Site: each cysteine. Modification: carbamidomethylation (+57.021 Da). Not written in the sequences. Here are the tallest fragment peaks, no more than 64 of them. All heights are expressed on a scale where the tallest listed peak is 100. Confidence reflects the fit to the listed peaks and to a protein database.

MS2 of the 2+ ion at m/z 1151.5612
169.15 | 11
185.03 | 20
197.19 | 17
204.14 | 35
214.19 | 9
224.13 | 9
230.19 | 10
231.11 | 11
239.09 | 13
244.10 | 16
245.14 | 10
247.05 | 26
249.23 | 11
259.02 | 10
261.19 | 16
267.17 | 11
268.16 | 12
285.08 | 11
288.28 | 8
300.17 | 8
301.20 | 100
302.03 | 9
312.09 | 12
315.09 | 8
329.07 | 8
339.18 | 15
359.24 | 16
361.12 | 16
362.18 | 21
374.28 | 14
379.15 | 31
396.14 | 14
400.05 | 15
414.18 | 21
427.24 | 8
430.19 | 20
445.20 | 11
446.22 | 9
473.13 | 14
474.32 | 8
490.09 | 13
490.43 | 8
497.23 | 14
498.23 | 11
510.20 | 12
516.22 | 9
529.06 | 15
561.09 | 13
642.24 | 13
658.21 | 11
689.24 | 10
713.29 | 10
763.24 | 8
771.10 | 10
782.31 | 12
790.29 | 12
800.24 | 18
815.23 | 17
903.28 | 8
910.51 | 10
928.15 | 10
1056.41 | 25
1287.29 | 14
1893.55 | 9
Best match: MDDQLKQSALDFHEFPVPGK
Reliability: fairly confident
Not ruled out: -
Modified residues: none
Explained intensity: 26%
Bond coverage: 7 of 19
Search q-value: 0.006
Source protein: NADP-dependent malic enzyme (maeB, P76558)
Location: 1-20
Species: Escherichia coli
Residues whose order the peaks leave open: M1-D2, L5-F12, H13-F15, P16-V17, G19-K20
Peaks accounted for: 204.14 [y2]; 247.05 [b2]; 301.20 [y3]; 362.18 [b3]; 473.13 [b4-17]; 490.09 [b4]; 497.23 [y5]; 713.29 [b6-18]; 910.51 [y8]

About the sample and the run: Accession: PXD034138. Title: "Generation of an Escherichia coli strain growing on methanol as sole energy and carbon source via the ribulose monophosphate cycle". Source organism: Escherichia coli. Experimental condition: material: cells. The peptides come from proteins digested with trypsin. What were the spectra measured on? Orbitrap Fusion Lumos. Expect fragment mass errors of up to 0.5 m/z.